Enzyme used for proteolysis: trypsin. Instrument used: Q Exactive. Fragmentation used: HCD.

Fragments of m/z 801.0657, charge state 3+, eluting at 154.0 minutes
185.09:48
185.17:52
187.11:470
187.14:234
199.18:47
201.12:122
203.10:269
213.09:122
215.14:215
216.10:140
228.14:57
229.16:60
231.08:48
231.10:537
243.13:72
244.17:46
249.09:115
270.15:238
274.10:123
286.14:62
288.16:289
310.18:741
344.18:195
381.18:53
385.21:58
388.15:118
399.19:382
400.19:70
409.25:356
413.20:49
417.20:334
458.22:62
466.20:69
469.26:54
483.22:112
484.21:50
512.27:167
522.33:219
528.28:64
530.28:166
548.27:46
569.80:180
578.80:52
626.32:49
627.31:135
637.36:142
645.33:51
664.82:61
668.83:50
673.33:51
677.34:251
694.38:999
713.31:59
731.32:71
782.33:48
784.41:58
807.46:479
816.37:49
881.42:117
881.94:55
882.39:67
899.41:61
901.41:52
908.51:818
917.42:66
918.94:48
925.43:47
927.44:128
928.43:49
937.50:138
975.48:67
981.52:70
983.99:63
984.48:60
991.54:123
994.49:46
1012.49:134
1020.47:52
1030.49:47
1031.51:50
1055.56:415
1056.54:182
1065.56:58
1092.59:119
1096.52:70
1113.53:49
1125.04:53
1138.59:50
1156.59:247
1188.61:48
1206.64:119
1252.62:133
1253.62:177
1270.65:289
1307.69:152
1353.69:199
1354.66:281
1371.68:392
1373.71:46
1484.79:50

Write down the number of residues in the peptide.
22 residues in total.

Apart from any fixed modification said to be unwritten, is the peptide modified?
Yes, the peptide has oxidation on M14.

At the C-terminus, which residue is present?
K, lysine.

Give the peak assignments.
y6 694.38, y8 908.51, y2 310.18, internal TE 231.10, y7 807.46, b2 187.11, y9 1055.56, y12 1371.68, b4-H2O 399.19, y3 409.25, b4 417.20, b3 288.16, y11 1270.65, y12-NH3 1354.66, internal TE-CO 203.10, y10 1156.59, b3-H2O 270.15, internal TI-CO 187.14, y4 522.33, internal TI 215.14, internal TEL 344.18, y10-H2O²⁺ 569.80, y11-NH3 1253.62, b5-H2O 512.27, b5 530.28, y12-CH4SO 1307.69, y5 637.36, internal TN 216.10, b10-H2O 1012.49, y11-H2O 1252.62, internal GDT 274.10, internal VT 201.12, internal TE-H2O 213.09, y10-CH4SO 1092.59, y11-CH4SO 1206.64, internal NGDT 388.15, internal TM(+15.99) 249.09, internal EL 243.13, internal LNGD 400.19, b9 917.42, y9²⁺ 528.28, y18-H2O²⁺ 983.99, internal LGD 286.14, internal TELN 458.22, b9-H2O 899.41, y18-NH3²⁺ 984.48, internal GDIV 385.21, y14-H2O²⁺ 784.41, internal LN 228.14, y10²⁺ 578.80, y10-H2O 1138.59, b8 816.37, b6-H2O 626.32, internal TM(+15.99)-H2O 231.08

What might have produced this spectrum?
SVTELNGDTITNTM(+15.99)TLGDIVYK, probability 0.99

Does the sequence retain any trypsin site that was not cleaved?
None.